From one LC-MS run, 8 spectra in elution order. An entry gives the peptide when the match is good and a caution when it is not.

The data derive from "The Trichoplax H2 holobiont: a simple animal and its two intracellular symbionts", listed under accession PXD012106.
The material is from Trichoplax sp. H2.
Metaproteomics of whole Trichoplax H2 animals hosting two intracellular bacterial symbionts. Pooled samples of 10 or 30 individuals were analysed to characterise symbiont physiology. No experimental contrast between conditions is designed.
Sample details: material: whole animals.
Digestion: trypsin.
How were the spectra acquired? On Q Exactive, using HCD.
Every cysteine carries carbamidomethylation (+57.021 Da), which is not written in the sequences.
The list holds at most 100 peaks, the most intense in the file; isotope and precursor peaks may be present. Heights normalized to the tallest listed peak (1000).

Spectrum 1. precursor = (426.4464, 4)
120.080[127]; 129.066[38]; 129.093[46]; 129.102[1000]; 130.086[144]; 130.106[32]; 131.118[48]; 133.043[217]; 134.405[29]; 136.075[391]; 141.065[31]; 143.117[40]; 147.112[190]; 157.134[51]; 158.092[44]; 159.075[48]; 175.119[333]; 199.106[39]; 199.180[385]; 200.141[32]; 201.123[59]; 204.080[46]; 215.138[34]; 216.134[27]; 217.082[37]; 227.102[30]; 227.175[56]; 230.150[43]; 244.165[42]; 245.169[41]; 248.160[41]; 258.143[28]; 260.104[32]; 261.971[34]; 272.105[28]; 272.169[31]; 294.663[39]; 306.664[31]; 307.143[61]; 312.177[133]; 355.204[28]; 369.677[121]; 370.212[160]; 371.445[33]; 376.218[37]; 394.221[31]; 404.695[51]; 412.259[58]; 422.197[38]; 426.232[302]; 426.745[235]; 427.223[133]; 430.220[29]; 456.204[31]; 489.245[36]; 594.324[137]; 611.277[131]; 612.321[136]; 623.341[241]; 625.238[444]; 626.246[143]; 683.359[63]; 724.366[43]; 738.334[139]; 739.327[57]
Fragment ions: none made
Top candidate: no reliable match

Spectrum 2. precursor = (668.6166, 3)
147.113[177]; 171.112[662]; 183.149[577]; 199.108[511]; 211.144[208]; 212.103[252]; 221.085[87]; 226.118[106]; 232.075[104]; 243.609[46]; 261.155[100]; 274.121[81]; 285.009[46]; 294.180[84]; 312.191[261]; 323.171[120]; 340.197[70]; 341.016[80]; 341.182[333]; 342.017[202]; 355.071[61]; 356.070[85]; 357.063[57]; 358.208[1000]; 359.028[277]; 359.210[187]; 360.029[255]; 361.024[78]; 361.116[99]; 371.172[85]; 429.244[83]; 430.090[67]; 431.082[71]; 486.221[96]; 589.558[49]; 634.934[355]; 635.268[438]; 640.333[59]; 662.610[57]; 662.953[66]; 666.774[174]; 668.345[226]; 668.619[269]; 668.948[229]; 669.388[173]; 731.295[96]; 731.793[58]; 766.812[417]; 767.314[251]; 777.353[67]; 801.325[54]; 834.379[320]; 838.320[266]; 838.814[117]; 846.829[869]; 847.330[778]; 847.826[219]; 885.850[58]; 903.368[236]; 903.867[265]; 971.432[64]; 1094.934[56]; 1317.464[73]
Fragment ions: none made
Top candidate: none found

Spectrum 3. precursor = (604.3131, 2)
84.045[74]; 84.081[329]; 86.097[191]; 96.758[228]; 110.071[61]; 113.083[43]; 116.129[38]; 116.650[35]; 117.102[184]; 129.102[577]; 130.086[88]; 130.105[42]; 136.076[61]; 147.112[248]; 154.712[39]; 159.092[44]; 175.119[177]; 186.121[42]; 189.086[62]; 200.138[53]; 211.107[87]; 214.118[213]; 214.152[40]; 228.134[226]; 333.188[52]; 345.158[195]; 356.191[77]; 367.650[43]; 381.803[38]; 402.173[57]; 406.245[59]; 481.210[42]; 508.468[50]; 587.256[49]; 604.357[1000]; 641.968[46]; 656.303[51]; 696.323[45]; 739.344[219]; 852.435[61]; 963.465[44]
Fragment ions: 147.11 y1 +K, 406.25 y3 +MK, 739.34 y6 +MSD, 852.44 y7 +I, 228.13 b2 +VQ, 356.19 b3 +Q, 129.10 y1-H2O, 130.09 y1-NH3, 963.47 y8-NH3, 211.11 b2-NH3, 200.14 a2, 84.05 immonium Q-NH3, 84.08 immonium K-NH3, 86.10 immonium L/I, 130.11 y1-H2O isotope
Top candidate: VQQIMSDMKK [90%]
Mods: none; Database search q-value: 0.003

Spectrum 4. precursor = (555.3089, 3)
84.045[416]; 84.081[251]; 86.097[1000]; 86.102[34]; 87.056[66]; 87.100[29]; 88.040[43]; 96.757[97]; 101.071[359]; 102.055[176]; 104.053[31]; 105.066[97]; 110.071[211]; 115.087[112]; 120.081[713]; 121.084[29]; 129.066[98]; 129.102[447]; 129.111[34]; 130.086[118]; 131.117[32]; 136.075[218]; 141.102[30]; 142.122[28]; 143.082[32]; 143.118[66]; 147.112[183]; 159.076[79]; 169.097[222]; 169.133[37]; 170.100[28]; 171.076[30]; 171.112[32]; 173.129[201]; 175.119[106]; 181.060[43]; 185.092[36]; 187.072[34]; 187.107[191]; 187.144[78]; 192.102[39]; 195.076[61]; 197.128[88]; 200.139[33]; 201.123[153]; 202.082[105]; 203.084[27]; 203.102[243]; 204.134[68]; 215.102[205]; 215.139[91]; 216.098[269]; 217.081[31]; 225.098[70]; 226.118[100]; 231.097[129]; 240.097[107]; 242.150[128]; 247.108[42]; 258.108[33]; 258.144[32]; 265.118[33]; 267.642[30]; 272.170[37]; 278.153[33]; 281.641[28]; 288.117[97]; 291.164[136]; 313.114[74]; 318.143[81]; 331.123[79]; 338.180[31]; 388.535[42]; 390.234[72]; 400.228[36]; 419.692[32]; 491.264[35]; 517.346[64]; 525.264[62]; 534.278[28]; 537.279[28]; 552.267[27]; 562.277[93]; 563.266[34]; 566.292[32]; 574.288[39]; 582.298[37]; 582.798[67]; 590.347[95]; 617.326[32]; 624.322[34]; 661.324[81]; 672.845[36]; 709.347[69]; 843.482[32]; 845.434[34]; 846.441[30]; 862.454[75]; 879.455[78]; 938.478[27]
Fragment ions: 147.11 y1 +K, 204.13 y2 +G, 291.16 y3 +S, 390.23 y4 +V, 590.35 y6 +TV, 843.48 y9 +GPV, 129.10 y1-H2O, 130.09 y1-NH3, 187.11 y2-NH3, 240.10 b2-NH3, 338.18 b3-H2O, 562.28 b5-H2O, 281.64 b5-H2O²⁺, 101.07 a1, 84.05 immonium Q-NH3, 84.08 immonium K-NH3, 86.10 immonium L/I, 110.07 immonium H, 87.10 immonium L/I isotope
Top candidate: QQVSHIQGPVTVVSGK [85%]
Mods: none; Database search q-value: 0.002

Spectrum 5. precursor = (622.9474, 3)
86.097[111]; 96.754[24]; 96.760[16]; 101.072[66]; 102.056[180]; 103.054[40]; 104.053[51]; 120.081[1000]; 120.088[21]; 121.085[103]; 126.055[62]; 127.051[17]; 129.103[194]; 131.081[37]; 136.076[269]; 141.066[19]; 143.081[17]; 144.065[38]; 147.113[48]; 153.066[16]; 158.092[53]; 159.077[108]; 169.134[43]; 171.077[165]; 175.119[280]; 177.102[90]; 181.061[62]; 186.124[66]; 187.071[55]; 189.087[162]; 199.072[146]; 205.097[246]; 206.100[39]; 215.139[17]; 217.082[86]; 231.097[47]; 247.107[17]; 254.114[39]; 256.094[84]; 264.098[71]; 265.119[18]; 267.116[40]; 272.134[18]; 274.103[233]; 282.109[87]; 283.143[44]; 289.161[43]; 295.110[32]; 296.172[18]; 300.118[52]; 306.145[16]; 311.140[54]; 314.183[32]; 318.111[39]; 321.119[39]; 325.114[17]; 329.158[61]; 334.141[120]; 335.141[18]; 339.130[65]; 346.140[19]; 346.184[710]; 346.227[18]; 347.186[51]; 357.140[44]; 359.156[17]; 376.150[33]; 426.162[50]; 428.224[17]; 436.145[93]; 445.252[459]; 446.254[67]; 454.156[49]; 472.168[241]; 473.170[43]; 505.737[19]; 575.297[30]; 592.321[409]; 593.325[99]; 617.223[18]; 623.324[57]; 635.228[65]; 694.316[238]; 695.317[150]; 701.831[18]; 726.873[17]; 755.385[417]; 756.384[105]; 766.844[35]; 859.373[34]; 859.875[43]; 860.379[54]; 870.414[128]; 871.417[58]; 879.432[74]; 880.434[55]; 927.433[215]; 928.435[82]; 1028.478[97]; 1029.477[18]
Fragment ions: none made
Top candidate: no peptide assigned
Seems to contain ions of: ESTGDYFVGNR, charge 2, m/z 622.78; its peaks: 175.12 y1, 217.08 b2, 289.16 y2, 346.18 y3, 445.25 y4, 592.32 y5, 755.39 y6, 870.41 y7, 927.43 y8, 1028.48 y9

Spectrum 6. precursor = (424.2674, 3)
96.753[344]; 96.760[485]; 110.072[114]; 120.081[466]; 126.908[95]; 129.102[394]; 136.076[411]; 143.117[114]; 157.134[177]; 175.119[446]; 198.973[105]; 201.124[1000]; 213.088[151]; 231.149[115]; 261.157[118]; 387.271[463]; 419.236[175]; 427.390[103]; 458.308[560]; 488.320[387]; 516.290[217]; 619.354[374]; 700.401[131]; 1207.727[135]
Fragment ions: 175.12 y1 +R, 387.27 y3 +LV, 458.31 y4 +A, 488.32 b4, 700.40 b6 +PD, 120.08 immonium F
Top candidate: KVIFPDLALVR [98%]
Mods: none; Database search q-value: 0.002

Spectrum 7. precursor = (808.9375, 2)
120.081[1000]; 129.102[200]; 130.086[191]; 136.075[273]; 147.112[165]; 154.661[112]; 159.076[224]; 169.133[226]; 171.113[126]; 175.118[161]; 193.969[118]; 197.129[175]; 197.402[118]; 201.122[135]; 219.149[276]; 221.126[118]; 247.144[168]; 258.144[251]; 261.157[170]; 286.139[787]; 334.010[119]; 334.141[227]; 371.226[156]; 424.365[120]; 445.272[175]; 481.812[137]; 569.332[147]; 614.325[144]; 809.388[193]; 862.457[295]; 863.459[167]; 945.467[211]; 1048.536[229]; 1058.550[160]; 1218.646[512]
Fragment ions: none made
Top candidate: not identified

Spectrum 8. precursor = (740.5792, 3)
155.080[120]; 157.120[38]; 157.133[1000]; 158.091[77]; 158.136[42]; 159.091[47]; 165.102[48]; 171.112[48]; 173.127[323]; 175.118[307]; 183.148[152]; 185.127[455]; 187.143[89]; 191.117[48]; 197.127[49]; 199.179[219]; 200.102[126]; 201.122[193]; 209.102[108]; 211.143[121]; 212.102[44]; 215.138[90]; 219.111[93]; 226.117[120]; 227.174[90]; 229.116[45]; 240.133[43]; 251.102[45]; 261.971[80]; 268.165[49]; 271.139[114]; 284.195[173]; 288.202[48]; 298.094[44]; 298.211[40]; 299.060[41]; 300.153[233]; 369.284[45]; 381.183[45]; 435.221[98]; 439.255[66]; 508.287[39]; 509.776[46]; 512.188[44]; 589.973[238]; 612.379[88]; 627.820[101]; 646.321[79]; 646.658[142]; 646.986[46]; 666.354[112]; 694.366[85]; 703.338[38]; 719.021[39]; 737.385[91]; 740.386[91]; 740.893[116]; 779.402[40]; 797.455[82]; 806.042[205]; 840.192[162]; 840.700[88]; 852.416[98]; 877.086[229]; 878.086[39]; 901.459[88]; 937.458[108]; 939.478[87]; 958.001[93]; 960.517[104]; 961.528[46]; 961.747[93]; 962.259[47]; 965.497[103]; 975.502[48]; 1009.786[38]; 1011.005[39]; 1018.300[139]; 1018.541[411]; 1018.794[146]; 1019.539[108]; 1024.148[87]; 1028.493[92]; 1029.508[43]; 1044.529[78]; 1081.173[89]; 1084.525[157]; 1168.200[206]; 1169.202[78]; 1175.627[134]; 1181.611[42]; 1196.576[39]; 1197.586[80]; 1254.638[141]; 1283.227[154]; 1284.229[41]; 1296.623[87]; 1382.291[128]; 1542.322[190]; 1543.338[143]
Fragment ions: none made
Top candidate: no peptide assigned